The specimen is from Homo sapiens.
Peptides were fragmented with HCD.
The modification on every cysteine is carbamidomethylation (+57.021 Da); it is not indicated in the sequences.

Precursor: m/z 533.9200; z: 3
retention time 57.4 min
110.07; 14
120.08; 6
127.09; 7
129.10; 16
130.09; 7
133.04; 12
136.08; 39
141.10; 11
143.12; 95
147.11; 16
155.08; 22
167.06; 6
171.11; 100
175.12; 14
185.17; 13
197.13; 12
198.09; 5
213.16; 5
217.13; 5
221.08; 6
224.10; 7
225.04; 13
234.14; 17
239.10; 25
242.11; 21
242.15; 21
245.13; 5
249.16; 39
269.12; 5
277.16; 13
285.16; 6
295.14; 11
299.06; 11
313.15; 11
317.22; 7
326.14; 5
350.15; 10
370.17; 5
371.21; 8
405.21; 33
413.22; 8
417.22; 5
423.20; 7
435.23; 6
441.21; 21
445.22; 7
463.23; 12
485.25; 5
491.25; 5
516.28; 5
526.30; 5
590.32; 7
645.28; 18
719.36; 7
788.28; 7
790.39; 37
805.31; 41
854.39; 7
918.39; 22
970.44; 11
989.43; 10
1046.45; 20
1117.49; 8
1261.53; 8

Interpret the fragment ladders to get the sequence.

The neutral mass of the precursor (m/z 533.9200, 3+) is 1598.738 Da.

y series from the C-terminal end, starting value H2O + H+ (19.018):
y1 147.11: +128.09 = K
y2 234.14: +87.03 = S
y3 371.21: +137.07 = H
y4 485.25: +114.04 = N
y5 645.28: +160.03 = C(+57.02)
y6 805.31: +160.03 = C(+57.02)
y7 918.39: +113.08 = L/I
y8 989.43: +71.04 = A
y9 1046.45: +57.02 = G
y10 1117.49: +71.04 = A
Subtract the last y ion from the whole peptide (MH+): 482.26 = residues not identified by this step

The b series goes from the N-terminus, and its starting value is a proton (1.007):
b2 171.11: +170.10 = maybe A + V, or G + L/I; order not shown
b3 242.15: +71.04 = A

Across the two ladders, b 242.15 to the complement of y 1117.49: 241.11 = residues not identified by this step

These steps get as far as [170.10 Da]A[241.11 Da]AGALCCNHSK, leaving the gaps open. L is written for L/I.

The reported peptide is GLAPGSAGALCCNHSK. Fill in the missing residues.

Gap 170.10 -> GL (170.106)
Gap 241.11 -> PGS (241.106)
Total: 1598.729 Da calculated, 1598.738 Da from the precursor.

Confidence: high, 99%
Matched peaks:
H immonium: 110.07
internal PG-CO: 127.09
y_1-H2O: 129.10
y_1-NH3: 130.09
C(cam) immonium: 133.04
a_2: 143.12
y_1: 147.11
internal PG: 155.08
b_2: 171.11
internal PGS-H2O: 224.10
y_2: 234.14
internal PGS: 242.11
b_3: 242.15
internal APGS: 313.15
internal PGSAG: 370.17
y_3: 371.21
internal PGSAGA: 441.21
y_4: 485.25
y_5: 645.28
y_6-NH3: 788.28
y_6: 805.31
y_7: 918.39
y_8: 989.43
y_9: 1046.45
y_10: 1117.49